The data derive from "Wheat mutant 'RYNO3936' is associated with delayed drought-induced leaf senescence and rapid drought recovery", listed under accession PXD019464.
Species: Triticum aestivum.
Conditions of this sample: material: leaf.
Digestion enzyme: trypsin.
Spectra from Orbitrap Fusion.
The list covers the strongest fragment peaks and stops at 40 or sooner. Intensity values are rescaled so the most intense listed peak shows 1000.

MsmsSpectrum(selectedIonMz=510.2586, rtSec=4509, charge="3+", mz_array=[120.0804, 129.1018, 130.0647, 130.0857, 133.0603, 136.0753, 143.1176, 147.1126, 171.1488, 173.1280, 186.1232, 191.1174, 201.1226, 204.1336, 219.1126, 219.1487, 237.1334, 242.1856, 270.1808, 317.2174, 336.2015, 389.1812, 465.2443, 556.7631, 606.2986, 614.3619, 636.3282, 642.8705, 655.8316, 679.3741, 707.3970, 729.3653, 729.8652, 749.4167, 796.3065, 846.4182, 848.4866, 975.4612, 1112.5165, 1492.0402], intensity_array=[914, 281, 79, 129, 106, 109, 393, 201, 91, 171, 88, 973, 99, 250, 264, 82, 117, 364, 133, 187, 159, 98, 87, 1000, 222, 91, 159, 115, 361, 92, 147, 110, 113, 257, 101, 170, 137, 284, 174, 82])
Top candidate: AFVVHELE(cam)DDLGK
Certainty: 25%
Lower-ranked matches: AFVVHELED(cam)DLGK (confidence 25%); AFVVHELEDD(cam)LGK (confidence 20%)
The peaks do not settle the modification site.
Observed mass: 1527.754 Da
Ions assigned (best match): Imm-F (120.0804); y1-H2O (129.1018); y1-NH3 (130.0857); y1 (147.1126); y2-H2O (186.1232); a2 (191.1174); y2 (204.1336); b2 (219.1126); int. VH (237.1334); y3 (317.2174); int. VVH (336.2015); int. VVHE (465.2443); y9++ (556.7631); y10++ (606.2986); y11++ (655.8316); y12++ (729.3653); y12++ M+1 (729.8652); y7 (846.4182); y8 (975.4612); y9 (1112.5165)